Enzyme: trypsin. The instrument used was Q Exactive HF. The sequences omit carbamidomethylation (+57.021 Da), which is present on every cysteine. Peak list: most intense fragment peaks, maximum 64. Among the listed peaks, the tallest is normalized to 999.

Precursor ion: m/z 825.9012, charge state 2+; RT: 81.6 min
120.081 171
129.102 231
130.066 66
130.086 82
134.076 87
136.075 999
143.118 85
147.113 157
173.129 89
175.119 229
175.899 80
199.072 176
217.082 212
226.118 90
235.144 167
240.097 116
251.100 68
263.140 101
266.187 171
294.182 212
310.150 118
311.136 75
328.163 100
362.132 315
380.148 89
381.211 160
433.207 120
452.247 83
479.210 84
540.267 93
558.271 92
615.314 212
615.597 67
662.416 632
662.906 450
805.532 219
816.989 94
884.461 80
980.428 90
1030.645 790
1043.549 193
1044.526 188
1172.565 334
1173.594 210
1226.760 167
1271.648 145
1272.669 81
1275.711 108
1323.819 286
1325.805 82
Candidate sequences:
1. ESYVESELVYAYAK - confident
Elemental formula: C76H111N15O26
Matched intensity: 37%
Backbone bonds with an ion: 8 of 13
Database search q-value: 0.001
Residues whose order the peaks leave open: E1-S2, S6-V9, Y12-A13
Assignments: 129.10 y_1-H2O, 130.09 y_1-NH3, 136.08 imm. Y, 147.11 y_1, 199.07 b_2-H2O, 217.08 b_2, 362.13 b_3-H2O, 380.15 b_3, 381.21 y_3, 452.25 y_4, 479.21 b_4, 615.31 y_5, 1043.55 y_9, 1172.57 y_10, 1271.65 y_11